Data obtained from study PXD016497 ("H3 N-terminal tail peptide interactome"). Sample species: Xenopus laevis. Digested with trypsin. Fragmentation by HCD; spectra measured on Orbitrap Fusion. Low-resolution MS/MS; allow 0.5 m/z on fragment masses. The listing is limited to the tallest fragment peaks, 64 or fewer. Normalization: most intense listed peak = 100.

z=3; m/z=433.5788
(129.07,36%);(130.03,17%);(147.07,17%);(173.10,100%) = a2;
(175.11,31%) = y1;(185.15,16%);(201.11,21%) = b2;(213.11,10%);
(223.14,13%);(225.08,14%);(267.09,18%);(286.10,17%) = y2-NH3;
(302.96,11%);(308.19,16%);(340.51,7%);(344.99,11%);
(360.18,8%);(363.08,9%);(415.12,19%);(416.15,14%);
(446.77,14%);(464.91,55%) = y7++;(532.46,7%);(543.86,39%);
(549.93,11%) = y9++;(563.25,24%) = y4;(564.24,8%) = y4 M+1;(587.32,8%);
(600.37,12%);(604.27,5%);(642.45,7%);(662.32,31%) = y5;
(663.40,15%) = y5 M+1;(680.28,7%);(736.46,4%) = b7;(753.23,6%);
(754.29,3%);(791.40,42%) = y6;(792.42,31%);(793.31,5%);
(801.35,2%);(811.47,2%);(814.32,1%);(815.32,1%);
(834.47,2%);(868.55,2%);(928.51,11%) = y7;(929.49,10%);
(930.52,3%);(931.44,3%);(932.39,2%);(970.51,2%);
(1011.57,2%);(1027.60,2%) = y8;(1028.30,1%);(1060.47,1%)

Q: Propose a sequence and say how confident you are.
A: TVAVHEVFLQR
How sure: 99%

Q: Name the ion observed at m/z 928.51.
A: At m/z 928.51 the ion is y7, which denotes the last 7 residues (HEVFLQR), charge 1+.